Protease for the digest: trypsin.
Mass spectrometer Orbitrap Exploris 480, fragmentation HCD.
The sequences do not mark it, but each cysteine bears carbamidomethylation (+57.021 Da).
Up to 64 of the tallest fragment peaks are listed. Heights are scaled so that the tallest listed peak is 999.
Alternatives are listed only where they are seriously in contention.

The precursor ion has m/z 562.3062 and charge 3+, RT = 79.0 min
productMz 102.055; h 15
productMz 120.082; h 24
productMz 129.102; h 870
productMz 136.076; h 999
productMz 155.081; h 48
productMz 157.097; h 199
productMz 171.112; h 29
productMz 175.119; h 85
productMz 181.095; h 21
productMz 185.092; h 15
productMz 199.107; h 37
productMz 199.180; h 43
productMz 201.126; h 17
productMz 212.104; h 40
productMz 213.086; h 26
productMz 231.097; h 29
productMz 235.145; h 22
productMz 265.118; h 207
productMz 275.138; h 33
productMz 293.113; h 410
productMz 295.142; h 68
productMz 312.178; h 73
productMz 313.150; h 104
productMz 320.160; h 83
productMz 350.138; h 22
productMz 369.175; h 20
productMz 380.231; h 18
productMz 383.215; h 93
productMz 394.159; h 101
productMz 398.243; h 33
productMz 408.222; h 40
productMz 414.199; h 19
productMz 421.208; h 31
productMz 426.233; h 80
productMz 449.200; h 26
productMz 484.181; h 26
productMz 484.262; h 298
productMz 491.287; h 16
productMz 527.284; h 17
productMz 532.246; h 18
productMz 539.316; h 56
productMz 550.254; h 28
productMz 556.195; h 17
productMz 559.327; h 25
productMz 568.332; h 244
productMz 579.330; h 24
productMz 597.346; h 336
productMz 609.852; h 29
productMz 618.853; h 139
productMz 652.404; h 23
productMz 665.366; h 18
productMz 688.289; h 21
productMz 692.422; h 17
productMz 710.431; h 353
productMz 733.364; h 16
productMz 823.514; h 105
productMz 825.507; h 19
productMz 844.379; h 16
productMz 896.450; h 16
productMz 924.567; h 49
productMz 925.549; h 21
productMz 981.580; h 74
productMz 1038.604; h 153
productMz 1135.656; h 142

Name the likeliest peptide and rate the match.
1) GVYETPGGTILLTAHR, probability 0.99

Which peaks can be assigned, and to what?
imm. E (102.055), a2 (129.102), imm. Y (136.076), internal PG (155.081), b2 (157.097), internal TP-CO (171.112), y1 (175.119), internal TP-H2O (181.095), internal TP (199.107), internal PGG (212.104), internal ET-H2O (213.086), internal ET (231.097), internal YE-CO (265.118), internal YE (293.113), y2 (312.178), internal TPGG (313.150), b3 (320.160), y3 (383.215), internal YET (394.159), a4 (421.208), internal PGGTI (426.233), b4 (449.200), y4 (484.262), internal PGGTIL (539.316), b5 (550.254), y11-H2O++ (559.327), y11++ (568.332), y5-H2O (579.330), y5 (597.346), y12-H2O++ (609.852), y12++ (618.853), y6-H2O (692.422), y6 (710.431), y7 (823.514), b9-H2O (844.379), y8 (924.567), y9 (981.580), y10 (1038.604), y11 (1135.656)

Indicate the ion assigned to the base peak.
The signal at m/z 136.076 is annotated imm. Y: the immonium ion of tyrosine.

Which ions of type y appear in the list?
y1, y2, y3, y4, y5, y6, y7, y8, y9, y10, y11 and y12.

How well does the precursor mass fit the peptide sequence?
Theory gives m/z 562.3054; the error is then +1.4 ppm.